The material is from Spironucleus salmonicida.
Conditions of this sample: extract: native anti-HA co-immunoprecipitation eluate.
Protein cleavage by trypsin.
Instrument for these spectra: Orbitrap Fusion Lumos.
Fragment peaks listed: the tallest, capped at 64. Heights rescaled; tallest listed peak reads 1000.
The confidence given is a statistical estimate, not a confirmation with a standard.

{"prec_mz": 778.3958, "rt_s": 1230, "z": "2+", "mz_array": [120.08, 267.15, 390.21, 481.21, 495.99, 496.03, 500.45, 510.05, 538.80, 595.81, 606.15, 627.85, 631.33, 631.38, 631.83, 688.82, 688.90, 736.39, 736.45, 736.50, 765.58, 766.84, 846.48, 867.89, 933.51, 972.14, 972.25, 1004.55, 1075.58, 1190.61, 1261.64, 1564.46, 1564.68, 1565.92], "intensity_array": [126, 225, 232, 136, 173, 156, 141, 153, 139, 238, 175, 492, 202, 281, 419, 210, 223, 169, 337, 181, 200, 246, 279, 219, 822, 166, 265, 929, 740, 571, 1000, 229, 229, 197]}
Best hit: FFADAASSQKITNR - 0.99
PTMs: none
Elemental formula: C68H106N20O22
Matched intensity: 55%
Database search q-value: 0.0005
Protein match: Hsp88-like protein (SS50377_12298, V6LTM7)
Species: Spironucleus salmonicida
Measured neutral mass: 1554.777 Da
Identified fragments:
y12	1261.64
y9	1004.55
y8	933.51
y10	1075.58
y11	1190.61
y5	631.38
y7	846.48
y11 2+	595.81
y3	390.21
a2	267.15
y12 2+	631.33
b4	481.21
immonium F	120.08